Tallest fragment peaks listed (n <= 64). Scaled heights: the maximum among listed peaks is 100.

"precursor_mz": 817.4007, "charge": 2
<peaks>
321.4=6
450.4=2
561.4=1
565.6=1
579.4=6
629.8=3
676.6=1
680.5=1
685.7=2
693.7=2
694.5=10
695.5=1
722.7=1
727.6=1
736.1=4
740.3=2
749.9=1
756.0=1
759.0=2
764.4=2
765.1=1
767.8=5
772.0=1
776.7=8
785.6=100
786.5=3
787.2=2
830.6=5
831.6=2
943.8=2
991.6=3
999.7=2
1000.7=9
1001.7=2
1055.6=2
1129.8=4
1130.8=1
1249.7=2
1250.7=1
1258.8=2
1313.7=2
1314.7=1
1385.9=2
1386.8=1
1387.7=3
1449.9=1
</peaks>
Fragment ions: 694.5 is y_5+; 1000.7 is y_8+; 321.4 is y_2+; 579.4 is y_4+; 830.6 is y_6+; 1129.8 is y_9+; 629.8 is y_10++; 1387.7 is y_11+; 1055.6 is b_9+; 450.4 is y_3+; 1001.7 is y_8+ 13C; 1258.8 is y_10+; 943.8 is y_7+; 685.7 is y_11-H2O++; 1313.7 is b_11+; 831.6 is y_6+ 13C; 1314.7 is b_11+ 13C; 1130.8 is y_9+ 13C; 695.5 is y_5+ 13C
Top hit: VM(ox)EEEGLK(+8)DEEK(+8)R(+10), near certain, 99%
Elemental formula: C47[13C]18H110N10[15N]8O27S
Theoretical neutral mass: 1632.7875 Da
Bonds covered: 10 of 12
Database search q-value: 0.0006
Order not shown by the fragments: V1-M2, K12-R13

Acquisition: Organism: Mus musculus. Sample conditions: material: embryonic stem cells; silac mix: empty vector IP (light) vs Tet1 FLAG IP (heavy). The protease here was trypsin. Spectra were recorded on LTQ Orbitrap Velos using CID fragmentation. Fragments were measured at unit resolution, so match them within 0.5 m/z.